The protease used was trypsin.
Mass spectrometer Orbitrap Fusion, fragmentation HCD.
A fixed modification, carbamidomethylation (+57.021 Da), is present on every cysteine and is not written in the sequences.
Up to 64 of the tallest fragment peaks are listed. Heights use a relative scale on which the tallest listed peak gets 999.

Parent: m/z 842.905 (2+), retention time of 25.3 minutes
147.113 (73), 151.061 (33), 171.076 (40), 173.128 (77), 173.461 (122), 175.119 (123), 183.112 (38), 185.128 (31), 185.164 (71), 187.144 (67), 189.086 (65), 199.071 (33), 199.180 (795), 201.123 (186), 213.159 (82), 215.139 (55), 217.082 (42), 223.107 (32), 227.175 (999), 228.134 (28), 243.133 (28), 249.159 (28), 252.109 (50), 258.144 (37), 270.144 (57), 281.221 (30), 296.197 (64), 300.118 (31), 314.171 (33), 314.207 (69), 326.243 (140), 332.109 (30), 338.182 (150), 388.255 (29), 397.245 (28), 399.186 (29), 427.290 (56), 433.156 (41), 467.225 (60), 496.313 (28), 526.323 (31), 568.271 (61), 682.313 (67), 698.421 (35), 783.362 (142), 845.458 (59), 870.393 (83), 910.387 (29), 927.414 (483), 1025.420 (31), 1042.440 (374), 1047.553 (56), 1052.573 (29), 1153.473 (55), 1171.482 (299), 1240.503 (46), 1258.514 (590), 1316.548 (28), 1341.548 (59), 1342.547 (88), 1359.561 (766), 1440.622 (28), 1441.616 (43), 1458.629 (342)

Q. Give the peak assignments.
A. 175.119 is y1 | 338.182 is y2 | 467.225 is y3 | 568.271 is y4 | 682.313 is y5 | 783.362 is y6 | 870.393 is y7 | 927.414 is y8 | 1042.440 is y9 | 1171.482 is y10 | 1258.514 is y11 | 1359.561 is y12 | 1458.629 is y13 | 227.175 is b2 | 326.243 is b3 | 427.290 is b4 | 910.387 is y8-NH3 | 1025.420 is y9-NH3 | 1153.473 is y10-H2O | 1240.503 is y11-H2O | 1341.548 is y12-H2O | 1342.547 is y12-NH3 | 1440.622 is y13-H2O | 1441.616 is y13-NH3 | 496.313 is b5-H2O | 199.180 is a2 | 171.076 is TS-H2O internal | 173.128 is VT-CO internal | 183.112 is VT-H2O internal | 185.164 is LV-CO internal | 189.086 is TS internal | 199.071 is SE-H2O internal | 201.123 is VT internal | 213.159 is LV internal | 217.082 is SE internal | 296.197 is LVT-H2O internal | 314.207 is LVT internal | 332.109 is SED internal | 433.156 is TSED internal

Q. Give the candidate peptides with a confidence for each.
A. ILVTSEDGSTNTEYR (prob. 0.99)

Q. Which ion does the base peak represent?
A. The peak at m/z 227.175 comes from b2, that is, the first 2 residues (IL), charge 1+.

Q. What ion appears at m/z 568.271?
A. m/z 568.271 corresponds to y4, i.e. the last 4 residues (TEYR), charge 1+.

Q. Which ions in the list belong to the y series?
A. y1, y2, y3, y4, y5, y6, y7, y8, y9, y10, y11, y12 and y13.

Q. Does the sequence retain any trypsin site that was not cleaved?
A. It has none.